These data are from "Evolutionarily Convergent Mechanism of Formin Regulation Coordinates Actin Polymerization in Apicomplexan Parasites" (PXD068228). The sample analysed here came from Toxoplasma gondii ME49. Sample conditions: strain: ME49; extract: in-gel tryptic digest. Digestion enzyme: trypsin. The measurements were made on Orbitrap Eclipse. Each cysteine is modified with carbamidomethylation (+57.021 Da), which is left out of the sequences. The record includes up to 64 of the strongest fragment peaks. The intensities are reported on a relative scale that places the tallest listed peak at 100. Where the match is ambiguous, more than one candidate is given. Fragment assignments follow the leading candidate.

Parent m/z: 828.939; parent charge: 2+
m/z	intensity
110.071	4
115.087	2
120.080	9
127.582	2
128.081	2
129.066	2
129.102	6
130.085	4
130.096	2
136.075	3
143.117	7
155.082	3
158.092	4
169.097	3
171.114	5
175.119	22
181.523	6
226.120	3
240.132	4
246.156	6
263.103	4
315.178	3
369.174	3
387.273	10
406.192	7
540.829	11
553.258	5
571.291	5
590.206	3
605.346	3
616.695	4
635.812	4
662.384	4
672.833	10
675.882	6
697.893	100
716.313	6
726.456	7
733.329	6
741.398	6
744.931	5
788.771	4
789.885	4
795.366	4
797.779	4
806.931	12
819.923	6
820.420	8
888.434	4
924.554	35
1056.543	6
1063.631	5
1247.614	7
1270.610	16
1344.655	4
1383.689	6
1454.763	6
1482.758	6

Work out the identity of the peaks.
immonium F at 120.080, y1-NH3 at 158.092, y1 at 175.119, b2 at 263.103, y3 at 387.273, y9^2 at 540.829, b10^2 at 571.291, y10^2 at 605.346, b11^2 at 635.812, y11^2 at 662.384, y12^2 at 697.893, b6-NH3 at 716.313, y6 at 726.456, b6 at 733.329, precursor-H2O^2 at 819.923, precursor-NH3^2 at 820.420, y8 at 924.554, y9-NH3 at 1063.631, b11 at 1270.610, b12 at 1383.689, a13 at 1454.763, b13 at 1482.758

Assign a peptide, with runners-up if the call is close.
FDANERPTPLEIVR - high, 99%